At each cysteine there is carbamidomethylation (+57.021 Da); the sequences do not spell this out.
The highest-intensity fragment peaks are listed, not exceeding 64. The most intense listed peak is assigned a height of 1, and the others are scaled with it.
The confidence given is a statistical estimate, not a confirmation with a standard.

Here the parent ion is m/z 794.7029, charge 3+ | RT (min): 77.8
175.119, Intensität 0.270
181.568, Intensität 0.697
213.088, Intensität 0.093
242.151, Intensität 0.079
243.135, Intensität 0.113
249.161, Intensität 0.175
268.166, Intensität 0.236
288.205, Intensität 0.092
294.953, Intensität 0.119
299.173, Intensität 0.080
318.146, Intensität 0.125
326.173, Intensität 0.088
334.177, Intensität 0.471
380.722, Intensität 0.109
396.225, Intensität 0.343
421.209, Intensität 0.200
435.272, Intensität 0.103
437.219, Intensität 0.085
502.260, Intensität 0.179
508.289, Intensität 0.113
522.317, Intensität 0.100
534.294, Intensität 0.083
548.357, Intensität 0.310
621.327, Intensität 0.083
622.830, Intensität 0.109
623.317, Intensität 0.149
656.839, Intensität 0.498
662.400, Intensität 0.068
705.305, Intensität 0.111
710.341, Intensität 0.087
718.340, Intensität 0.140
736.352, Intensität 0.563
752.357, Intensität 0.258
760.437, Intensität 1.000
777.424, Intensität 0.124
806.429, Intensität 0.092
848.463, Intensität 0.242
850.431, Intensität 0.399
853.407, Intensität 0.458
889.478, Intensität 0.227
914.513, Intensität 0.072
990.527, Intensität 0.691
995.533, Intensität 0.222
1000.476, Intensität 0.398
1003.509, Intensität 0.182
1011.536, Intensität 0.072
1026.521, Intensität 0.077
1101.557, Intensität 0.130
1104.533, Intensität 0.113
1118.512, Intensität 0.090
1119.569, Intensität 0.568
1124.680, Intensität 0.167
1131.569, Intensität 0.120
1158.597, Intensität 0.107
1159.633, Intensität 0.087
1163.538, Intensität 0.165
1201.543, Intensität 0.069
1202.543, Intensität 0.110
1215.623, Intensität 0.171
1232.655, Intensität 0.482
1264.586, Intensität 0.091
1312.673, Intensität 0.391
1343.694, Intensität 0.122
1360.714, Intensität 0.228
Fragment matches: [(175.12, "y1"), (508.29, "y3"), (623.32, "y4"), (752.36, "y5"), (853.41, "y6"), (1000.48, "y7"), (1163.54, "y8"), (1264.59, "y9"), (710.34, "b5"), (1118.51, "b9"), (1201.54, "b10-H2O")]
Proposed peptide: WSHWLSSYATYFTEDYK(+42.01)R - 0.99
Modified residues: acetylation on K17
Theoretical neutral mass: 2381.0753 Da
Cleavages seen: 9 of 17
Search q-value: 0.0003
Organism: Saccharomyces cerevisiae
Precursor neutral mass: 2381.087 Da
Order taken from the database: W1-L5, S6-A9, Y16-K17

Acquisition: Source organism: Saccharomyces cerevisiae. The study measures how much alanine is wrongly incorporated into yeast proteins when cells express one of 57 alanine tRNAs with altered anticodons. Each strain carries a single-copy plasmid with one tRNA variant under doxycycline induction, and the proteome is analysed by LC-MS/MS to detect substitutions of the codon-specified amino acid by alanine. Bead-beating lysis, reduction/alkylation, LysC digestion (or Sulfo-NHS acetylation plus trypsin for Lys variants), C18 stage-tip desalting; C18 nanoLC 95-min gradient, Orbitrap Eclipse data-dependent HCD MS/MS. Experimental condition: material: cells; medium: medium lacking leucine and uracil. Protein digestion was performed with trypsin. Spectra were recorded on Orbitrap Eclipse using HCD fragmentation.